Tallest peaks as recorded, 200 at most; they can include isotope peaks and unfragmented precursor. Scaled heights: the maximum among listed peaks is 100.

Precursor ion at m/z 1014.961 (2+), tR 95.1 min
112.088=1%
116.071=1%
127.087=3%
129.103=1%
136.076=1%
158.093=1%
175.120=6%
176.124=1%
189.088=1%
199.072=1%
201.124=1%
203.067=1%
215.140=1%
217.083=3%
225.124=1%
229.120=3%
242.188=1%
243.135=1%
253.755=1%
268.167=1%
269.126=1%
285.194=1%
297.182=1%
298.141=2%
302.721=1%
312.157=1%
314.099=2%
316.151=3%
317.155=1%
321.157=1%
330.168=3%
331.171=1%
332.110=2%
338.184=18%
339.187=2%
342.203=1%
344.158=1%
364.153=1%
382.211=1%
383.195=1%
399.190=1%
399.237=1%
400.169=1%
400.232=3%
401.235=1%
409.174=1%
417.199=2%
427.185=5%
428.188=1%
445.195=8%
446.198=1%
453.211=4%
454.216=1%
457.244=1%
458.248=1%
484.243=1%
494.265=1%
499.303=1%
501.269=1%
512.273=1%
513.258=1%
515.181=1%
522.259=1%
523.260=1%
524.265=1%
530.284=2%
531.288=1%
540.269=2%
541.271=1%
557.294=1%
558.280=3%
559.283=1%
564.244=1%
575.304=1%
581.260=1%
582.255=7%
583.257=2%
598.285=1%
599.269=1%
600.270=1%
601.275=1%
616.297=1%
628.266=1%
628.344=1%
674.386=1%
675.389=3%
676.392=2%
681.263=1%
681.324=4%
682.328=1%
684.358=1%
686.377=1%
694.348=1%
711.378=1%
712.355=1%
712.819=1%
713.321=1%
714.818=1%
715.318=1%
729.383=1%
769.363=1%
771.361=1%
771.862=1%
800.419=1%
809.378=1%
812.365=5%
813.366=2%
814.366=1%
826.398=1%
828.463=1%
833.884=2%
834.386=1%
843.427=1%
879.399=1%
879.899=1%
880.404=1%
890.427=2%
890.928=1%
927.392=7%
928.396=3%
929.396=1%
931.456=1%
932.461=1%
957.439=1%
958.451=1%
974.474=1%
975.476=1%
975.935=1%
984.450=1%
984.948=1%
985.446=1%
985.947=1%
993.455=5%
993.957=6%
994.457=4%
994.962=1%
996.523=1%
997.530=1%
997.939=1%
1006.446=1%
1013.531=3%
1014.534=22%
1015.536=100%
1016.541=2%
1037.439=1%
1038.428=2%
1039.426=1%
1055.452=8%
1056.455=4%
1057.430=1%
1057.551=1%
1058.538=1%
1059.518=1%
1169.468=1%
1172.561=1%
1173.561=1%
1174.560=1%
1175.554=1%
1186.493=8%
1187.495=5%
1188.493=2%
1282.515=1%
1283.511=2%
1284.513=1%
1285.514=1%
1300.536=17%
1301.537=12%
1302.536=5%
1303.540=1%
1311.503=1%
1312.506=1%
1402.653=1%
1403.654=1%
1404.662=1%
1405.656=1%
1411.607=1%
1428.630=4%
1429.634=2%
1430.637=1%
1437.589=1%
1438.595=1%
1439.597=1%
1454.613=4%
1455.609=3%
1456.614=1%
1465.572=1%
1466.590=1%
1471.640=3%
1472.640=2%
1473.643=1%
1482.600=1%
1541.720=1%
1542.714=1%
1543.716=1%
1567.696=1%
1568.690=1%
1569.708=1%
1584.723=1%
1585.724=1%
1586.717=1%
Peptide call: LDSELK[Carbamyl]NMQDMVEDYR, 0.99
Intensity explained: 49%; From protein: Keratin, type II cytoskeletal 1 (KRT1, P04264); Position in protein: 252-267; Taxon: Homo sapiens; Neutral mass: 2027.907 Da
Peak assignments: [(338.184, "y2"), (1300.536, "y10"), (1301.537, "y10 isotope"), (1055.452, "y8"), (1186.493, "y9"), (445.195, "b4"), (927.392, "y7"), (582.255, "y4"), (175.120, "y1"), (427.185, "b4-H2O"), (812.365, "y6"), (1187.495, "y9 isotope"), (1302.536, "y10 2nd isotope"), (453.211, "y3"), (681.324, "y5"), (1056.455, "y8 isotope"), (1454.613, "y11-NH3"), (229.120, "b2"), (558.280, "b5"), (1455.609, "y11-NH3 isotope"), (217.083, "internal SE"), (1471.640, "y11"), (316.151, "b3"), (928.396, "y7 isotope"), (330.168, "internal SEL"), (332.110, "internal DSE"), (339.187, "y2 isotope"), (530.284, "a5"), (1283.511, "y10-NH3"), (1472.640, "y11 isotope"), (813.366, "y6 isotope"), (417.199, "a4"), (1038.428, "y8-NH3"), (540.269, "b5-H2O"), (583.257, "y4 isotope"), (1188.493, "y9 2nd isotope"), (298.141, "b3-H2O"), (314.099, "internal DSE-H2O"), (1456.614, "y11-NH3 2nd isotope"), (428.188, "b4-H2O isotope"), (1284.513, "y10-NH3 isotope"), (446.198, "b4 isotope"), (682.328, "y5 isotope"), (1473.643, "y11 2nd isotope"), (712.355, "b6-NH3"), (285.194, "internal LK[Carbamyl]"), (929.396, "y7 2nd isotope"), (1568.690, "y12-NH3 isotope"), (243.135, "internal EL"), (1039.426, "y8-NH3 isotope"), (1567.696, "y12-NH3"), (312.157, "internal SEL-H2O"), (974.474, "b8"), (957.439, "b8-NH3"), (203.067, "internal DS"), (176.124, "y1 isotope"), (541.271, "b5-H2O isotope"), (454.216, "y3 isotope"), (826.398, "b7-NH3"), (201.124, "a2"), (199.072, "internal SE-H2O"), (1584.723, "y12"), (729.383, "b6"), (1585.724, "y12 isotope"), (559.283, "b5 isotope"), (1285.514, "y10-NH3 2nd isotope"), (1037.439, "y8-H2O"), (1303.540, "y10 3rd isotope"), (321.157, "y2-NH3"), (531.288, "a5 isotope"), (189.088, "internal SE-CO"), (958.451, "b8-NH3 isotope"), (975.476, "b8 isotope"), (158.093, "y1-NH3"), (1169.468, "y9-NH3"), (331.171, "internal SEL isotope"), (136.076, "immonium Y"), (399.237, "internal LK[Carbamyl]N"), (843.427, "b7"), (1586.717, "y12 2nd isotope"), (814.366, "y6 2nd isotope"), (215.140, "internal EL-CO"), (225.124, "internal EL-H2O"), (1282.515, "y10-H2O"), (501.269, "internal SELK[Carbamyl]"), (564.244, "y4-H2O"), (112.088, "immonium R-NH3"), (317.155, "b3 isotope"), (1006.446, "precursor-NH3++")]

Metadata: The sample originates from Homo sapiens. Sample conditions: material: saliva; clinical group: healthy; fraction: 3. Cleaved with trypsin. Fragmented using HCD.